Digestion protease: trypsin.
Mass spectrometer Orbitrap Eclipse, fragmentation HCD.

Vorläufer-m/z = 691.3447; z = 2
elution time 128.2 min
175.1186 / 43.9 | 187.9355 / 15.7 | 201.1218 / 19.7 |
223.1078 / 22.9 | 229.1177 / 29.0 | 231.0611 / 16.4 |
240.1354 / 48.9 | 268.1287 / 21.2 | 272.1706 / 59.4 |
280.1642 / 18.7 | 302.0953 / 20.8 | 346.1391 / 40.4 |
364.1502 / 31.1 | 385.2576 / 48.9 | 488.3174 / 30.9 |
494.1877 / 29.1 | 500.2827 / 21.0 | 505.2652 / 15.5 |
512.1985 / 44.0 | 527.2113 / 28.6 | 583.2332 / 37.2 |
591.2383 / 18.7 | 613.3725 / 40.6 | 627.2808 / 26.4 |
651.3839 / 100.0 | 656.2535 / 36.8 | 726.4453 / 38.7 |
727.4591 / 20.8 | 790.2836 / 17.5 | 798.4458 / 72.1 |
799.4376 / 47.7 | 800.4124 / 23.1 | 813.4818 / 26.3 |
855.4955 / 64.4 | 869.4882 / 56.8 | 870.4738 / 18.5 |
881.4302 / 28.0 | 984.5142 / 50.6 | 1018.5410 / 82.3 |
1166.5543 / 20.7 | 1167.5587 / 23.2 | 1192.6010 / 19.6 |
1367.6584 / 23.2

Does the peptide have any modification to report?
Yes, it has acetylation on the N-terminus.

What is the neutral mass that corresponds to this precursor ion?
In daltons, 1380.675, from (m/z − 1.00728) × 2.

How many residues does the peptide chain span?
Number of residues: 11.

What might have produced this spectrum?
(ac)-ASYYEILDIPR (0.90)

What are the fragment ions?
175.12 y1+, 272.17 y2+, 346.14 b3-H2O+, 364.15 b3+, 385.26 y3+, 500.28 y4+, 527.21 b4+, 613.37 y5+, 656.25 b5+, 726.45 y6+, 855.50 y7+, 1018.54 y8+

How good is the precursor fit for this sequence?
The m/z calculates to 691.3535, so the error is -12.8 ppm.